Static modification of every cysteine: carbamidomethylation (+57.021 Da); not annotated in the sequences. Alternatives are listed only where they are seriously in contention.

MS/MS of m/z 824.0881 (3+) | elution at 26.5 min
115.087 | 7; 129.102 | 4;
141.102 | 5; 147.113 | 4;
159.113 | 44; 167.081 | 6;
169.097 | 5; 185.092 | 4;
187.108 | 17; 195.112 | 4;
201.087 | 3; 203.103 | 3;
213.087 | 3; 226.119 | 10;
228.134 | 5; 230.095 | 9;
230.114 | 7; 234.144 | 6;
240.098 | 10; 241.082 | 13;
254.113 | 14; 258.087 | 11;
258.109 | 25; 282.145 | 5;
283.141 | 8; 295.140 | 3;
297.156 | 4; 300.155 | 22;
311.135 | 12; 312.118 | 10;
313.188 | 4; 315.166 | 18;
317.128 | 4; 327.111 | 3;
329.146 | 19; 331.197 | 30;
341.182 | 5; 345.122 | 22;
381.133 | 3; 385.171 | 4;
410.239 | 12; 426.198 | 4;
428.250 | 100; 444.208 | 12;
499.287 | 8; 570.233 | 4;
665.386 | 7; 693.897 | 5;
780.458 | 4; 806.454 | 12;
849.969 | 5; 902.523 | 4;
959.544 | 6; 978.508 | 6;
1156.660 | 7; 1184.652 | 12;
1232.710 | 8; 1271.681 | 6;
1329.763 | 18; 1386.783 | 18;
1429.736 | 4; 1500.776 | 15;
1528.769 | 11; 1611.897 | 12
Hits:
#1 SVQEAPCSPQGPPAQRPALAPPSK: 0.99
Mods: only the fixed ones
Calculated monoisotopic mass: 2469.2434 Da
Precursor mass error: -0.4 ppm
Bond coverage: 15 of 23
Neutral mass: 2469.242 Da
Ions assigned:
428.250	y4
159.113	a2
331.197	y3
258.109	int QE
345.122	int PCS
329.146	int QEA
315.166	b3
1329.763	y13
1386.783	y14
187.108	b2
311.135	int QEA-H2O
1611.897	y16
444.208	b4
806.454	y16^2+
410.239	y4-H2O
240.098	int QE-H2O
226.119	int PQ
499.287	y5
1232.710	y12
283.141	int PQG
665.386	y13^2+
230.114	int QE-CO
234.144	y2
978.508	y19^2+
167.081	int SP-H2O
282.145	int PPS
693.897	y14^2+
169.097	b2-H2O
228.134	int VQ
849.969	y17^2+
185.092	int SP
147.113	y1
313.188	y3-H2O
426.198	b4-H2O
195.112	int PP
297.156	b3-H2O
780.458	y8
570.233	int PCSPQ
129.102	y1-H2O
327.111	int PCS-H2O
201.087	int EA

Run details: Recorded for this sample: run type: standard. The peptide ions were fragmented by HCD. Sample: chemically synthesised peptides.